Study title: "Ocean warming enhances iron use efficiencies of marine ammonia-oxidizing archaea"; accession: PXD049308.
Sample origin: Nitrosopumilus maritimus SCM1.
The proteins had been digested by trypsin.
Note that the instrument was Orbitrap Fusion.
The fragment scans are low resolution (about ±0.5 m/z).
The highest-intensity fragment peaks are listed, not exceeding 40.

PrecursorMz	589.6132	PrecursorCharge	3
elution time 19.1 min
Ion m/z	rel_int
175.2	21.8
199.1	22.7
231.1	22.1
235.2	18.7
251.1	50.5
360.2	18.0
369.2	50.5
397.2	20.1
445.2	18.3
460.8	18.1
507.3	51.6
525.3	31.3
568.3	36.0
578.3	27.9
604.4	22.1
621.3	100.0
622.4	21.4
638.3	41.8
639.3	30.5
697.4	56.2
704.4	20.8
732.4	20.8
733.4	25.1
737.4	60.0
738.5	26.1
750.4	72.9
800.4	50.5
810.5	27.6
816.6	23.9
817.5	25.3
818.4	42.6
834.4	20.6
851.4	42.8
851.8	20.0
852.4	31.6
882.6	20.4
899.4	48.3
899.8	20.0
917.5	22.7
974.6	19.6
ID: MGHAGAIVMGTYGSAESK, probability 0.90
Modifications: none | Formula: C74H119N21O25S2 | Calculated mass: 1765.8127 Da | Precursor mass error: +2.8 ppm | Bonds covered: 7 of 17 | Protein match: Succinate--CoA ligase [ADP-forming] subunit alpha (sucD, A9A4P2) | Residues: 258-275
Annotation:
y6 578.3
y9 899.4
y17^2 818.4
b4 397.2
b4^2 199.1
b6 525.3
b7 638.3
b8 737.4
b8^2 or a4 369.2
b8 13C 738.5